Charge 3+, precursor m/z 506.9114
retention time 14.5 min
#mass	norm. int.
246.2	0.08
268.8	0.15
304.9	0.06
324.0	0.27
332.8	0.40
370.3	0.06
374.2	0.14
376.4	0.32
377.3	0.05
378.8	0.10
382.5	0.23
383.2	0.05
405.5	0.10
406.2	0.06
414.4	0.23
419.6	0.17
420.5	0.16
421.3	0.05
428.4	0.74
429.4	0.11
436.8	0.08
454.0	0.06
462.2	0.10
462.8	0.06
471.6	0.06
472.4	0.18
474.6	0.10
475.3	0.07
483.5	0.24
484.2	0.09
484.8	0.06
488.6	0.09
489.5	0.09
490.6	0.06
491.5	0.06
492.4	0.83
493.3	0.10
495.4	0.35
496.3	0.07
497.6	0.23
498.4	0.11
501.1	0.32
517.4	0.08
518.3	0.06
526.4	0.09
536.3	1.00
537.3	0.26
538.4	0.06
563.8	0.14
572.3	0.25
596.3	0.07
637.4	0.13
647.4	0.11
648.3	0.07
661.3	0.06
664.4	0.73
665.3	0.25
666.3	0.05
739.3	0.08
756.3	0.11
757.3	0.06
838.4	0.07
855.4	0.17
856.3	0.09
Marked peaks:
376.4 → y1
536.3 → y2
268.8 → y2++
664.4 → y3
332.8 → y3++
462.2 → y5++
526.4 → y6++
596.3 → b5
756.3 → b6
378.8 → b6++
855.4 → b7
428.4 → b7++
492.4 → b8++
572.3 → b9++
647.4 → y3-NH3
838.4 → b7-NH3
501.1 → parent-H2O+++
377.3 → y1 iso1
537.3 → y2 iso1
665.3 → y3 iso1
757.3 → b6 iso1
856.3 → b7 iso1
Peptide: QHAMQC[Carbamidomethyl]VQC[Carbamidomethyl]K[TMT6plex] - confident
PTMs: carbamidomethylation on C6, carbamidomethylation on C9 and a TMT 6/10/11-plex tag on K10; Formula: C58[13C]4H104N19[15N]O18S3; Monoisotopic mass: 1517.7104 Da; Precursor mass error: +1.3 ppm; Matched intensity: 57%; Backbone bonds with an ion: 6 of 9; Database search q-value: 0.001; Taxon: Homo sapiens; Observed mass: 1517.712 Da; Order not shown by the fragments: Q1-M4

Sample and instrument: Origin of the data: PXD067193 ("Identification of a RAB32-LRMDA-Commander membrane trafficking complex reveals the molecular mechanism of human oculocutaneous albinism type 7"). The sample was obtained from Homo sapiens. Experimental condition: material: GFP-trap pulldown from cultured cells; treatment: GFP-trap pull-down; method: TMT 10plex, high-pH fractionated, SPS-MS3, Proteome Discoverer result file. Digest: trypsin. Fragmentation was carried out by CID. Fragment tolerance: 0.5 m/z.